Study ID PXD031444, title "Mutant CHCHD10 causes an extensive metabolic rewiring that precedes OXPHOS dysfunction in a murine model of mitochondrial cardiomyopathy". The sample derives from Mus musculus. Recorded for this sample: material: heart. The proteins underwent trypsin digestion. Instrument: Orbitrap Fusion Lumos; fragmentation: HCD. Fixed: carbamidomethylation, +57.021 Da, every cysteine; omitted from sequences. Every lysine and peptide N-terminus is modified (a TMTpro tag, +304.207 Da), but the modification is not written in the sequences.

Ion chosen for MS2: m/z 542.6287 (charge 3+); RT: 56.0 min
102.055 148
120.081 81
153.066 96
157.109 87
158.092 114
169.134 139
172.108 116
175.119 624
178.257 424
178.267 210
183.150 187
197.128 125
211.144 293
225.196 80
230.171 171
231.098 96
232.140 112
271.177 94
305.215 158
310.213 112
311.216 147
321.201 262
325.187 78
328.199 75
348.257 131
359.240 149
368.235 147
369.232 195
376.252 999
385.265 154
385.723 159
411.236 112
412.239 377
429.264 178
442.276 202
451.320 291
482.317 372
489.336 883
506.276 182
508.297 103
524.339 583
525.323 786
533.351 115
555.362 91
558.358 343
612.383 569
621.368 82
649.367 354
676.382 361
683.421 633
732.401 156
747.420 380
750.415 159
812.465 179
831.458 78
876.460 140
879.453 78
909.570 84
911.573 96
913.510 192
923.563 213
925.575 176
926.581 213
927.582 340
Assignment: AICTEAGLM[+15.9949]ALR [0.99]
Chemical formula: C62[13C]7H121N17[15N]2O21S2 | Calculated mass: 1624.8601 Da | Precursor error: +2.5 ppm | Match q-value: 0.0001 | Source protein: 26S proteasome regulatory subunit 4 (Psmc1, P62192) | Species: Mus musculus | Residues the ladder does not order: G7-L8, A10-L11
Labelled peaks:
102.055 148 imm(E)
120.081 81 ?
153.066 96 ?
157.109 87 y1-H2O
158.092 114 y1-NH3
169.134 139 ?
172.108 116 ?
175.119 624 y1
178.257 424 ?
178.267 210 ?
183.150 187 ?
197.128 125 ?
211.144 293 ?
225.196 80 ?
230.171 171 ?
231.098 96 ?
232.140 112 ?
271.177 94 y2-NH3
305.215 158 whole tag
310.213 112 ?
311.216 147 ?
321.201 262 ?
325.187 78 ?
328.199 75 ?
348.257 131 a1
359.240 149 y3
368.235 147 ?
369.232 195 ?
376.252 999 b1
385.265 154 ?
385.723 159 ?
411.236 112 ?
412.239 377 ?
429.264 178 ?
442.276 202 y4-CH4SO
451.320 291 ?
482.317 372 ?
489.336 883 b2
506.276 182 y4
508.297 103 ?
524.339 583 ?
525.323 786 ?
533.351 115 ?
555.362 91 y5-CH4SO
558.358 343 ?
612.383 569 y6-CH4SO
621.368 82 a3
649.367 354 b3
676.382 361 y6
683.421 633 y7-CH4SO
732.401 156 b4-H2O
747.420 380 y7
750.415 159 b4
812.465 179 y8-CH4SO
831.458 78 ?
876.460 140 y8
879.453 78 b5
909.570 84 ?
911.573 96 ?
913.510 192 y9-CH4SO
923.563 213 ?
925.575 176 ?
926.581 213 ?
927.582 340 ?